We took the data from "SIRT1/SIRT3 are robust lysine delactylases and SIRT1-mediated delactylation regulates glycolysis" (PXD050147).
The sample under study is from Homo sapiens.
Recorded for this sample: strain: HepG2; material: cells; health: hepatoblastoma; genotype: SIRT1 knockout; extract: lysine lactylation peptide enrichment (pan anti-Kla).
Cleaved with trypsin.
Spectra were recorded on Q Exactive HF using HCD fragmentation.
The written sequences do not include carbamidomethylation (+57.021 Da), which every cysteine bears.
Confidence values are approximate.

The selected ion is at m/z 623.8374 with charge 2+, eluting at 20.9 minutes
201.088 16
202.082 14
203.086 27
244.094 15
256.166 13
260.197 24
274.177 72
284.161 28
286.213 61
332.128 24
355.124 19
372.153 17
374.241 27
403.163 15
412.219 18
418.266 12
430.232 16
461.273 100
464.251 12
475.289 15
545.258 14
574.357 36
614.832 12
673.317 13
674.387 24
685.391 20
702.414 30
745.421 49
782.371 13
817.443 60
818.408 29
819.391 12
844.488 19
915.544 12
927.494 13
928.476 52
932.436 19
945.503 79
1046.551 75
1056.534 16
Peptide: K(lac)TQDQISNIK
Reliability: moderate, 75%
Fragment matches:
int. SN	202.082
int. QD	244.094
y2	260.197
a2	274.177
b2-H2O	284.161
int. QDQ	372.153
y3	374.241
b3-H2O	412.219
b3	430.232
y4	461.273
y8-H2O²⁺	464.251
b4	545.258
y5	574.357
precursor-H2O²⁺	614.832
b5	673.317
y6-NH3	685.391
y6	702.414
y7	817.443
y8-H2O	927.494
y8-NH3	928.476
y8	945.503
y9	1046.551